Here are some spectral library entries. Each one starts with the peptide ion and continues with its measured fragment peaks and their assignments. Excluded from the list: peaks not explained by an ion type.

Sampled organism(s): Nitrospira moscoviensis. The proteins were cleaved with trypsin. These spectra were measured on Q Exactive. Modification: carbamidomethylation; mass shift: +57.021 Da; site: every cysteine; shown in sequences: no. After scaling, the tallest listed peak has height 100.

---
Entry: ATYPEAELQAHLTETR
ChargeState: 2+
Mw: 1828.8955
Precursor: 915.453
mz_values: [136.075, 173.091, 175.117, 227.102, 276.164, 298.139, 318.145, 506.255, 739.373, 747.879, 756.396, 827.432, 955.493, 1068.573, 1197.617, 1397.704, 1494.734]
intensity_values: [100, 11, 21, 27, 15, 18, 12, 20, 13, 30, 36, 42, 29, 29, 23, 19, 44]
label: ["Imm-Y", "b2", "y1", "internal PE", "y2", "internal PEA", "b3-H2O", "y4", "y6-NH3", "y13^2+", "y6", "y7", "y8", "y9", "y10", "y12", "y13"]
Match confidence: 99%

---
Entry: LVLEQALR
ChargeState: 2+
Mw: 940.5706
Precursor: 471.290
mz_values: [72.081, 84.045, 86.096, 101.071, 102.055, 112.087, 157.133, 158.092, 175.118, 185.129, 185.164, 213.158, 215.137, 243.132, 359.235, 487.296, 616.335, 729.421, 828.486]
intensity_values: [33, 6, 100, 4, 3, 3, 6, 3, 19, 3, 37, 14, 4, 3, 3, 8, 13, 28, 2]
label: ["Imm-V", "Imm-E-H2O", "Imm-L/I", "Imm-Q", "Imm-E", "Imm-R-NH3", "internal AL-CO", "y1-NH3", "y1", "internal AL", "a2", "b2", "internal LE-CO", "internal LE", "y3", "y4", "y5", "y6", "y7"]
Match confidence: 99%